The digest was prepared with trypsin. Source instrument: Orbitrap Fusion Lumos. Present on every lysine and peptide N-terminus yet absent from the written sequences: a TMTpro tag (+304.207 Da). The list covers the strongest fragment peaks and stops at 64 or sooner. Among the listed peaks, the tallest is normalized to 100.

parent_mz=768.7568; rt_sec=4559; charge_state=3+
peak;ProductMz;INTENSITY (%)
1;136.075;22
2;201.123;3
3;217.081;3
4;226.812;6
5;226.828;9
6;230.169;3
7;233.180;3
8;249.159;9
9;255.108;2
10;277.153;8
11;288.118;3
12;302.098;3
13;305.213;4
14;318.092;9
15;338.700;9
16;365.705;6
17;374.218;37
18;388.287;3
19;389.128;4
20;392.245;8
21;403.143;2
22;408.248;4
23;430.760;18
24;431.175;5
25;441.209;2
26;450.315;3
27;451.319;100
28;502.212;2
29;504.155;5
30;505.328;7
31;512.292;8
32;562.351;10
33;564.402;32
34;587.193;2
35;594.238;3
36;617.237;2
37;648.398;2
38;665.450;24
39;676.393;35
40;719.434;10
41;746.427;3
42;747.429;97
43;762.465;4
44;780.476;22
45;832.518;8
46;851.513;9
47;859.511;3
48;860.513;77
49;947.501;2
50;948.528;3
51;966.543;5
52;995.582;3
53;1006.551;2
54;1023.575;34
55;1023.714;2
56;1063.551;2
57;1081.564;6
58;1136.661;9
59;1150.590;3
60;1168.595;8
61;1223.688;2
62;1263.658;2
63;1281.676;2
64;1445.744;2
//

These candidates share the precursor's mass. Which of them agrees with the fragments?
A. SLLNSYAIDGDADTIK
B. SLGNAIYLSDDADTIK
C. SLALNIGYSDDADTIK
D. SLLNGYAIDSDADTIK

Candidate B: SLGNAIYLSDDADTIK.

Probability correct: 99%
Fragment annotation: 451.319 y(1), 747.429 b(5), 860.513 b(6), 676.393 b(4), 1023.575 b(7), 564.402 y(2), 665.450 y(3), 136.075 imm. Y, 780.476 y(4), 562.351 b(3), 719.434 a(5), 851.513 y(5), 1136.661 b(8), 318.092 int. SDD, 249.159 int. IY-CO, 1168.595 y(8), 392.245 b(1), 832.518 a(6), 277.153 int. IY, 505.328 b(2), 1081.564 y(7), 431.175 int. LSDD, 966.543 y(6), 389.128 int. SDDA, 305.213 intact tag, 762.465 y(4)-H2O, 995.582 a(7), 1150.590 y(8)-H2O, 302.098 int. DDA, 201.123 int. LS, 288.118 int. ADT, 948.528 y(6)-H2O, 217.081 int. DT, 648.398 a(4), 1006.551 b(7)-NH3, 1281.676 y(9), 1063.551 y(7)-H2O, 403.143 int. DADT, 1223.688 b(9)